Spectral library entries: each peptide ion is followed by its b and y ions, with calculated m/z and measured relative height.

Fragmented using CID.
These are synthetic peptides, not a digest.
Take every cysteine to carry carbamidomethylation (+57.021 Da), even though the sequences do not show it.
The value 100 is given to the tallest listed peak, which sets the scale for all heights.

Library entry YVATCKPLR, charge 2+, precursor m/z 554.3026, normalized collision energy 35
175.119  3.6 y1
257.179  0.4 y4++
263.139  29.0 b2
288.203  1.0 y2
334.176  6.6 b3
337.194  3.9 y5++
362.178  0.1 b6++
385.256  31.9 y3
387.718  9.4 y6++
410.705  0.4 b7++
423.237  74.4 y7++
435.224  4.2 b4
467.247  2.3 b8++
472.771  21.1 y8++
513.351  17.5 y4
595.254  3.8 b5
673.381  29.5 y5
723.349  3.6 b6
774.429  39.0 y6
820.402  0.4 b7
845.466  100.0 y7
933.486  4.6 b8
944.535  1.5 y8

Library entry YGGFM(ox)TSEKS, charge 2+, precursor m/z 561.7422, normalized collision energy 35
221.092  34.6 b2
234.145  31.6 y2
276.137  0.6 y5++
278.114  29.0 b3
363.187  11.2 y3
423.189  4.0 y7++
425.182  13.9 b4
450.219  38.4 y4
451.700  17.6 y8++
480.211  11.4 y9++
509.221  24.7 b9++
551.267  53.9 y5
572.217  22.5 b5
673.265  16.0 b6
698.303  70.7 y6
760.297  5.9 b7
845.371  24.3 y7
889.340  78.8 b8
902.392  100.0 y8
959.414  75.1 y9
1017.435  9.6 b9

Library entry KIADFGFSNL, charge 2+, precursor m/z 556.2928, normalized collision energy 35
242.186  6.2 b2
246.145  15.3 y2
288.163  0.5 b5++
313.223  25.1 b3
333.177  36.1 y3
390.208  4.3 b7++
428.250  52.9 b4
433.724  4.7 b8++
480.245  10.4 y4
490.745  34.1 b9++
537.267  31.5 y5
575.319  52.1 b5
632.340  17.2 b6
684.335  43.3 y6
779.409  100.0 b7
799.362  33.5 y7
866.441  39.1 b8
870.399  14.3 y8
980.484  33.5 b9

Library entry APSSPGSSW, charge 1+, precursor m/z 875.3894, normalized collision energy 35
256.129  0.1 b3
292.129  0.9 y2
343.161  2.3 b4
379.161  1.0 y3
436.183  0.8 y4
440.214  0.9 b5
497.235  6.2 b6
533.235  100.0 y5
584.267  7.0 b7
620.267  20.1 y6
671.299  11.3 b8
707.299  1.7 y7
804.352  6.0 y8

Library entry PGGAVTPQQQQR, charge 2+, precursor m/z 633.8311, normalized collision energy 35
212.103  7.4 b3
283.140  21.4 b4
303.178  1.7 y2
382.208  24.2 b5
392.707  1.8 y6++
431.236  4.2 y3
443.230  2.3 y7++
483.256  23.2 b6
492.765  0.6 y8++
528.283  0.2 y9++
556.794  1.7 y10++
559.295  4.6 y4
580.309  0.5 b7
585.305  1.2 y11++
687.353  1.8 y5
708.367  1.6 b8
784.406  100.0 y6
836.426  2.6 b9
885.454  76.3 y7
964.485  1.5 b10
984.522  16.1 y8
1055.559  1.4 y9
1092.543  2.6 b11
1112.581  2.3 y10
1169.602  1.5 y11